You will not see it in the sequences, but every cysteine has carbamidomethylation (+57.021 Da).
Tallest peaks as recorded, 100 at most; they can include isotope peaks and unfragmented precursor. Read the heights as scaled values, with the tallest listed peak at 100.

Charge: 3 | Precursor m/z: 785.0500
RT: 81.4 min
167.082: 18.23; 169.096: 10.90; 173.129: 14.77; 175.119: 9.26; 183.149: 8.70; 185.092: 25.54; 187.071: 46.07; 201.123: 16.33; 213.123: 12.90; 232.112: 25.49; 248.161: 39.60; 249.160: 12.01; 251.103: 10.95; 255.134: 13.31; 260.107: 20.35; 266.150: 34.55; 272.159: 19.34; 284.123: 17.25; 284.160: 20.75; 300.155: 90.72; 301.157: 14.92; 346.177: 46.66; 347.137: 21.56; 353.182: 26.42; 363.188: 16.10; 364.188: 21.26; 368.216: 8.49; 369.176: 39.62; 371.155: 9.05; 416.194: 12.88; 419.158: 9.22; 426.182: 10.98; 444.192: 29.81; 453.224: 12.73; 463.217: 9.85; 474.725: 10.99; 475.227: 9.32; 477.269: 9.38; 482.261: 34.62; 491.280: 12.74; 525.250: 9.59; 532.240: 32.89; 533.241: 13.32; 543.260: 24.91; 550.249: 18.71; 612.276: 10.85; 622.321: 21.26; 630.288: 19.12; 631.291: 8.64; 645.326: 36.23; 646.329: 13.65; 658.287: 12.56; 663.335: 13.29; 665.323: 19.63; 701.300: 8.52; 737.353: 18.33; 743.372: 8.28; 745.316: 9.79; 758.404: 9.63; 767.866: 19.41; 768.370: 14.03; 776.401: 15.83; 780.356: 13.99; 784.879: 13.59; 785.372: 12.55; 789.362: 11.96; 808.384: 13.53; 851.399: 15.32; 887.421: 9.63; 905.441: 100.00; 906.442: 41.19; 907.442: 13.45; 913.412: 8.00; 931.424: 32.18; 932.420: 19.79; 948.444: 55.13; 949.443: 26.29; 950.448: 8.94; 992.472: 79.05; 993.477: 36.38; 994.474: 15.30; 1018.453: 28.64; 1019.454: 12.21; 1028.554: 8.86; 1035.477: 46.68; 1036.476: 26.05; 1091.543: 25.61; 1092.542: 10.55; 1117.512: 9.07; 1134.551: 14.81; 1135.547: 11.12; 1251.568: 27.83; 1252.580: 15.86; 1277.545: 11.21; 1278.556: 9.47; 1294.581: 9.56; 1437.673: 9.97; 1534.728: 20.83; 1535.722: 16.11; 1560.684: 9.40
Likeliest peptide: unidentified

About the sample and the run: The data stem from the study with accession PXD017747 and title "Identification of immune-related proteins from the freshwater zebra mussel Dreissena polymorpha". The sample was sourced from Dreissena polymorpha. The proteins underwent trypsin digestion. Note that the instrument was Q Exactive HF.